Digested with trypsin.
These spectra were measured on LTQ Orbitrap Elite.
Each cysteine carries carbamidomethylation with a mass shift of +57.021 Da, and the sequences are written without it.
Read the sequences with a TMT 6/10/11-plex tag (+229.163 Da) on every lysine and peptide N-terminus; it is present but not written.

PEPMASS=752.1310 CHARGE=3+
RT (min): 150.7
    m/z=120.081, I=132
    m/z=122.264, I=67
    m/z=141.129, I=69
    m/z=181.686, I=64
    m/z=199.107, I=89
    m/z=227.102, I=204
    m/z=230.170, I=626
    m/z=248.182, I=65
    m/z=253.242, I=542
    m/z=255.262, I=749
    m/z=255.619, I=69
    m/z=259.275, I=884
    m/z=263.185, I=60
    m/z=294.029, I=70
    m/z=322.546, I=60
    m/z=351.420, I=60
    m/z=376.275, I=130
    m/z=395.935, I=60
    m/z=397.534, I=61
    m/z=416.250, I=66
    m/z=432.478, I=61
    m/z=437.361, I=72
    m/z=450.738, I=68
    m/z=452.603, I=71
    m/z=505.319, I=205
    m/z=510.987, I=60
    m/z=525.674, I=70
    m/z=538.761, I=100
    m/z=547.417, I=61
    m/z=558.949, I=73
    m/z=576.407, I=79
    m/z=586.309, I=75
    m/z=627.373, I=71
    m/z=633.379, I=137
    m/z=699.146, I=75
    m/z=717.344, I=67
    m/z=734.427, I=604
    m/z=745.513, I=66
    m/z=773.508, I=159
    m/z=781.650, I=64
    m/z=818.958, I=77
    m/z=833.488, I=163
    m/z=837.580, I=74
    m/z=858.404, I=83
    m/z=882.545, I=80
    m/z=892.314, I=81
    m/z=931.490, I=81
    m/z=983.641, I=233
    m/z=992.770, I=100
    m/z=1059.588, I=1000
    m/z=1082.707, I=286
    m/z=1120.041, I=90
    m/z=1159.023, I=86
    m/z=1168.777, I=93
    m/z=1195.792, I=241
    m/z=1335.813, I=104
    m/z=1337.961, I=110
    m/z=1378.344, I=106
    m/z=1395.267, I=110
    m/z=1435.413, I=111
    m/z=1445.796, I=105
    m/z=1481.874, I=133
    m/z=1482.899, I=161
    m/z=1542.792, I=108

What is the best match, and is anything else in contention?
1. WKPLVLPEVTQEK: 99%

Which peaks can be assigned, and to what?
230.17 cleaved tag; 376.28 y1; 416.25 b1; 505.32 y2; 627.37 y9-H2O^2+; 633.38 y3; 734.43 y4; 745.51 a2; 773.51 b2; 833.49 y5; 983.64 b4; 1059.59 y7; 1082.71 b5; 1195.79 b6; 1481.87 y11

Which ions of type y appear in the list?
y1, y2, y3, y4, y5, y7 and y11.